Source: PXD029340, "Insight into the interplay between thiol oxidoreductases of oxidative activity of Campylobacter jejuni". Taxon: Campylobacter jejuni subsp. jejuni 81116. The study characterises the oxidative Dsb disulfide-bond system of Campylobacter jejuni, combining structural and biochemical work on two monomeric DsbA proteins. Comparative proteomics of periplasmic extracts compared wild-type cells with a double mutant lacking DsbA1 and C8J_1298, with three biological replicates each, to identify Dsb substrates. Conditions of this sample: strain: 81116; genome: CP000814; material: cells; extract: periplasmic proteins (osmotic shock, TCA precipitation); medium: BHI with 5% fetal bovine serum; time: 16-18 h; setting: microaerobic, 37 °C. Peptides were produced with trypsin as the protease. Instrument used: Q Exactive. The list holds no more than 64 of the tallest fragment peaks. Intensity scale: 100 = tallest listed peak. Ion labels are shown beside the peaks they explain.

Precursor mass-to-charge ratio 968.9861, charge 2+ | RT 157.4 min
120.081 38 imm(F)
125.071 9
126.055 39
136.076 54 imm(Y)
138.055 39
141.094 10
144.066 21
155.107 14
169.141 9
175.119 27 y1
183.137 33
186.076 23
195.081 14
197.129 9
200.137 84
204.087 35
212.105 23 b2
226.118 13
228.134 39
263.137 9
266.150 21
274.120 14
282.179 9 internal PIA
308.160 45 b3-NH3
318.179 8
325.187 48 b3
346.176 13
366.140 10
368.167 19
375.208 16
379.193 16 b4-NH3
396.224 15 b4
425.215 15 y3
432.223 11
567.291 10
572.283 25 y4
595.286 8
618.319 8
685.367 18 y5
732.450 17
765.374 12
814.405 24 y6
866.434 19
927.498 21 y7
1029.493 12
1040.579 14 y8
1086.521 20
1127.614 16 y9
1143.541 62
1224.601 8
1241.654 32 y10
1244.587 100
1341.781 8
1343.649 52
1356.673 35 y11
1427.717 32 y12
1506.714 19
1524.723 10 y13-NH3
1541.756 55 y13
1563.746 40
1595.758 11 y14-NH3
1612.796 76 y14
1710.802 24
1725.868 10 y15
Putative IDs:
1. NPIANADNSLIEIFSYR, 99%
Molecular formula: C86H133N23O28
Theoretical neutral mass: 1935.9690 Da
Precursor error: -5.9 ppm
Intensity explained: 42%
Backbone bonds with an ion: 14 of 16
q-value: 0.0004
Residues the ladder does not order: N1-P2, S15-Y16
Probable co-eluting peptide: NIFGYVTGGYTFNETVR [z=2] - 228.134 [b2]; 432.223 [b4]; 595.286 [b5]; 618.319 [y5]; 866.434 [y7]; 1086.521 [y9]; 1143.541 [y10]; 1244.587 [y11]; 1506.714 [y13]; 1563.746 [y14]; 1710.802 [y15]